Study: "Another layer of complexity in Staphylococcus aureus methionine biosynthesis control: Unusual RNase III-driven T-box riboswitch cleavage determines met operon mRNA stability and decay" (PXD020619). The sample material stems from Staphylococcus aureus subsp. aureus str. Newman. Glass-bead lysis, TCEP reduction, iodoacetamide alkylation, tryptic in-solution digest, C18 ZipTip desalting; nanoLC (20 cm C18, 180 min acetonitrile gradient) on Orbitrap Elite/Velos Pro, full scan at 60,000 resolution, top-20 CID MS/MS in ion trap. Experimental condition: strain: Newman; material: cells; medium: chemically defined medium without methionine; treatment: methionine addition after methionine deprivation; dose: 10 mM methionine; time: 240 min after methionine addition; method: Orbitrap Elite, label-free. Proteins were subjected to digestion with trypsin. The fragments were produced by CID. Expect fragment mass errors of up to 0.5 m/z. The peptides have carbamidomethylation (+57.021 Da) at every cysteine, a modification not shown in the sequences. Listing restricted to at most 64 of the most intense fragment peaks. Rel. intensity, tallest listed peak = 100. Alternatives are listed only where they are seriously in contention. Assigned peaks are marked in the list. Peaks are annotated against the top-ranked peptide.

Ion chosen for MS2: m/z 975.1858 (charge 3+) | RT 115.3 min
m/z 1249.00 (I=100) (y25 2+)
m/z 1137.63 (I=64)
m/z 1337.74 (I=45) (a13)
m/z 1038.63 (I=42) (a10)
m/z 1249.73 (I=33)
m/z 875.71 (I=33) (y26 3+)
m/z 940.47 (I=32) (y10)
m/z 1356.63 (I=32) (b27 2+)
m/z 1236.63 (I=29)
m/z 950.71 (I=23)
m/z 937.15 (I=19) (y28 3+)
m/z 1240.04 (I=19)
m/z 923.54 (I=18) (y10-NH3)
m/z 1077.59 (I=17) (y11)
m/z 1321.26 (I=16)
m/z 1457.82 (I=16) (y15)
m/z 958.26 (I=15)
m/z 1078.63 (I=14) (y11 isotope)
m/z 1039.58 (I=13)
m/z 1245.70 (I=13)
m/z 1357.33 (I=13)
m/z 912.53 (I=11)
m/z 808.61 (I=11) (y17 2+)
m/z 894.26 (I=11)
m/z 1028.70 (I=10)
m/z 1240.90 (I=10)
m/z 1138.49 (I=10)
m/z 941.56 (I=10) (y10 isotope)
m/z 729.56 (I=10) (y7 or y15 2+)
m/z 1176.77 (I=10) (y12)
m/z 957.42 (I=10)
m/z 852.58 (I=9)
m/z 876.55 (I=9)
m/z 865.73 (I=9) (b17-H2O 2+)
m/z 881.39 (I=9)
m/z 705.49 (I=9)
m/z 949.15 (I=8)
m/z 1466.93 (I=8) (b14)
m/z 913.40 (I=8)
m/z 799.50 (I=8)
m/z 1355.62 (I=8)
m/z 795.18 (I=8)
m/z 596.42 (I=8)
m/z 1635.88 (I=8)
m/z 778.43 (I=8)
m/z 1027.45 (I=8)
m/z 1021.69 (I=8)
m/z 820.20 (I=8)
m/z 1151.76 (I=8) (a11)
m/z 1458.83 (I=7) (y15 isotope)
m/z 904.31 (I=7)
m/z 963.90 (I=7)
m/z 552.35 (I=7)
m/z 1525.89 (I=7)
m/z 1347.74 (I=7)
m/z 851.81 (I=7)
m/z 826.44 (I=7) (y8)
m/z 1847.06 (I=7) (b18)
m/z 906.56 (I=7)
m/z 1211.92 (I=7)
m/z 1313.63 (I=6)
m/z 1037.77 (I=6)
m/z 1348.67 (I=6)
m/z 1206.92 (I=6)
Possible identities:
* DAIKPNLVQSIEGTPALVHGGPFANIAHG | good
Chemical formula: C131H207N37O39
Theoretical neutral mass: 2922.5352 Da
Error: +0.1 ppm
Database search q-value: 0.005
Species: Staphylococcus aureus
Measured neutral mass: 2922.536 Da
Peptide ends: one end was not made by the enzyme
Residues the ladder does not order: A2-I3, P5-E12, G13-T14, P15-L17, P22-A27, H28-G29